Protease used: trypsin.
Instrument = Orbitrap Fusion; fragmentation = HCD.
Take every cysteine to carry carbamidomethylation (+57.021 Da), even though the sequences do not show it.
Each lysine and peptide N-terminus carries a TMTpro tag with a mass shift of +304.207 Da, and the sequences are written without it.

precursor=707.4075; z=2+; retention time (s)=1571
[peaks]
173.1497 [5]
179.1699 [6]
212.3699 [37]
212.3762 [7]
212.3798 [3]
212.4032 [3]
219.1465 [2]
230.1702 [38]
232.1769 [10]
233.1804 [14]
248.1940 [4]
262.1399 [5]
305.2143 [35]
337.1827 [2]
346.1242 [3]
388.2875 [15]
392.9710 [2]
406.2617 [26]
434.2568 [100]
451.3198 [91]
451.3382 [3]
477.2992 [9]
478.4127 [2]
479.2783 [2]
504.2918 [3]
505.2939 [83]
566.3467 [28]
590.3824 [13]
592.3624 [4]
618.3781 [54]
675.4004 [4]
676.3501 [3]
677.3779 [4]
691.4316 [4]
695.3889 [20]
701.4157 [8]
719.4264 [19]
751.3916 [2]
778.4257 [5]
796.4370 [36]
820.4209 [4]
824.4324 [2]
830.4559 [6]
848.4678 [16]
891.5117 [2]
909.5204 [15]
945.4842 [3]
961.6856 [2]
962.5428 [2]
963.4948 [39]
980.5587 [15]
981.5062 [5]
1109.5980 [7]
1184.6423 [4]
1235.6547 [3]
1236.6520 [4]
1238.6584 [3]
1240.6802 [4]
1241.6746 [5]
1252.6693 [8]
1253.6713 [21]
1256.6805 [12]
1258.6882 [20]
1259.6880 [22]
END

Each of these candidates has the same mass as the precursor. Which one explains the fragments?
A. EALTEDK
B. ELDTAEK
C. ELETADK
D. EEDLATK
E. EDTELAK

A, which is EALTEDK.

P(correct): 99%
Fragment ions:
434.2568 → b1
451.3198 → y1
505.2939 → b2
618.3781 → b3
963.4948 → b6
796.4370 → y4
305.2143 → cleaved tag
566.3467 → y2
406.2617 → a1
695.3889 → y3
719.4264 → b4
848.4678 → b5
909.5204 → y5
980.5587 → y6
590.3824 → a3
477.2992 → a2
701.4157 → b4-H2O
830.4559 → b5-H2O
778.4257 → y4-H2O
691.4316 → a4
677.3779 → y3-H2O
346.1242 → TED internal
945.4842 → b6-H2O
962.5428 → y6-H2O
891.5117 → y5-H2O